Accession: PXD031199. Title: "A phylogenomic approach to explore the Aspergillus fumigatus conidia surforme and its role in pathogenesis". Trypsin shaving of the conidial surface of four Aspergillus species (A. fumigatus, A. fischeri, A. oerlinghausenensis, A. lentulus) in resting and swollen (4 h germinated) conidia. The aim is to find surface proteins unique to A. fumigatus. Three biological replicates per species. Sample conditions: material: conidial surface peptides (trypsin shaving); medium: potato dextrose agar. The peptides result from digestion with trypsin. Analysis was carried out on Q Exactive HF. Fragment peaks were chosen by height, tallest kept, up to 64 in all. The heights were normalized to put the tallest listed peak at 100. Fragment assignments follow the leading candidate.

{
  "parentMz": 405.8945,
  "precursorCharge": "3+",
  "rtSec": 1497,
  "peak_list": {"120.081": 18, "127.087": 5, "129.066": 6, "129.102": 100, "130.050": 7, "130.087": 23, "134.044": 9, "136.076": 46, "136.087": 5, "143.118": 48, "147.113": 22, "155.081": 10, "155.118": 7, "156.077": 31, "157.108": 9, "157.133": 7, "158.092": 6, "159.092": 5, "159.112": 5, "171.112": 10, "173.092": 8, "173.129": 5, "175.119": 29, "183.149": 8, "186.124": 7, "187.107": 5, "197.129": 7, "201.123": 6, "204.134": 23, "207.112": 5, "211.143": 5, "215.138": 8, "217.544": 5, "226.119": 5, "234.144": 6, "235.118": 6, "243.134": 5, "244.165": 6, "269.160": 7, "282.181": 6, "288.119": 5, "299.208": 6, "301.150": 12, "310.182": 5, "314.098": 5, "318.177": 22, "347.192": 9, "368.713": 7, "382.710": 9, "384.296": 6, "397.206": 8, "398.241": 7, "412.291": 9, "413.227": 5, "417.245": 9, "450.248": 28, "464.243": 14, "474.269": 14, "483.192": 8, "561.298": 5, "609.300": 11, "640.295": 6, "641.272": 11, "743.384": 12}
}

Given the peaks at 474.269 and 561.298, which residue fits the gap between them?
The two peaks differ by 87.029; this matches serine (S), residue mass 87.032.

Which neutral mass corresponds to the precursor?
1214.662 Da, the result of (m/z minus 1.00728) times 3.

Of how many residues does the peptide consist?
12 amino acid residues.

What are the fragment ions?
129.102 [y1-H2O] | 130.087 [y1-NH3] | 147.113 [y1] | 186.124 [y2-H2O] | 187.107 [y2-NH3] | 204.134 [y2] | 211.143 [b2-NH3] | 282.181 [b3-NH3] | 299.208 [b3] | 301.150 [y3-NH3] | 318.177 [y3] | 384.296 [a4] | 412.291 [b4] | 417.245 [y4] | 474.269 [y5] | 561.298 [y6]

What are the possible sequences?
KVAIENSGVNGK
Conf.: 0.99

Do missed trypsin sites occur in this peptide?
Missed cleavage count: 1; located after K1.

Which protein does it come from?
Uncharacterized protein C458.02c (IFM46972_00718, A0A8H3N326, Aspergillus udagawae), residues 469 to 480; the same sequence is also encoded elsewhere (other genes: 4).